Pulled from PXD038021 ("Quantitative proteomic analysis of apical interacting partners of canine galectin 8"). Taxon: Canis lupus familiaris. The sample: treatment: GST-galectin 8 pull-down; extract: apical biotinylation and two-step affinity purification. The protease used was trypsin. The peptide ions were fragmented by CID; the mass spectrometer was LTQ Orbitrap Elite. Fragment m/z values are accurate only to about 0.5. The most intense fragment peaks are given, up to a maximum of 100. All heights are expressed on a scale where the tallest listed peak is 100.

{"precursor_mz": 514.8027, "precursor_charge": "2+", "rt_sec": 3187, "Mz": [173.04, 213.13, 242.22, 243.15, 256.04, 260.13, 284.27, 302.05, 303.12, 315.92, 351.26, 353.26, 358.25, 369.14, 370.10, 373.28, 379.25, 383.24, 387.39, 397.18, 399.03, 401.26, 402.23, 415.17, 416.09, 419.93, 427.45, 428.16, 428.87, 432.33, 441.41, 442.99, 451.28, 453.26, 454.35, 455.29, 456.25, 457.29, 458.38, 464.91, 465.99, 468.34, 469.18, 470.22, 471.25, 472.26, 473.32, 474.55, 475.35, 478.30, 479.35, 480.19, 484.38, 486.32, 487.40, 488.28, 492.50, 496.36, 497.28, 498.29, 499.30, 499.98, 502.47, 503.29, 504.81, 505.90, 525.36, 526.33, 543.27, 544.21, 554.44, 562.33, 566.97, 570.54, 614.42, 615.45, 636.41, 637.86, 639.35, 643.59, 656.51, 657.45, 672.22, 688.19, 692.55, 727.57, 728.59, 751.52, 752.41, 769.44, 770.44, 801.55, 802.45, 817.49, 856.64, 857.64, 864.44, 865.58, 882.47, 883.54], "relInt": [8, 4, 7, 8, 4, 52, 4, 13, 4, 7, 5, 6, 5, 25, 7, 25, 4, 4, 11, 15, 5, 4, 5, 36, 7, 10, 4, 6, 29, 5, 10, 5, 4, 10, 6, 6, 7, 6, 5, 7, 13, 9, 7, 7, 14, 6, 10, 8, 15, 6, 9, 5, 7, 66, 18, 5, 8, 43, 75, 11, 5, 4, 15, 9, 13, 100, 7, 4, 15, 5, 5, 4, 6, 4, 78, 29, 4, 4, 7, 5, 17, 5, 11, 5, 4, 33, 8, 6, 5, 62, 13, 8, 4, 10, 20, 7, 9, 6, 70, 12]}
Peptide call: GDELQLLLK
Reliability: high, 99%
Elemental formula: C46H81N11O15
Calculated mass: 1027.5914 Da
Mass error: -0.5 ppm
Explained intensity: 55%
Backbone bonds with an ion: 7 of 8
Residues the ladder does not order: G1-D2
Ion assignments:
505.90: prec-H2O++
614.42: y5+
882.47: b8+
486.32: y4+
769.44: b7+
260.13: y2+
415.17: b4+
727.57: y6+
428.87: y7++
615.45: y5+ M+1
373.28: y3+
856.64: y7+
487.40: y4+ M+1
543.27: b5+
397.18: b4-H2O+
302.05: b3+
770.44: b7+ M+1
883.54: b8+ M+1
864.44: b8-H2O+
173.04: b2+
243.15: y2-NH3+
728.59: y6+ M+1
857.64: y7+ M+1
416.09: b4+ M+1
242.22: y2-H2O+
639.35: b6-NH3+
865.58: b8-H2O+ M+1
544.21: b5+ M+1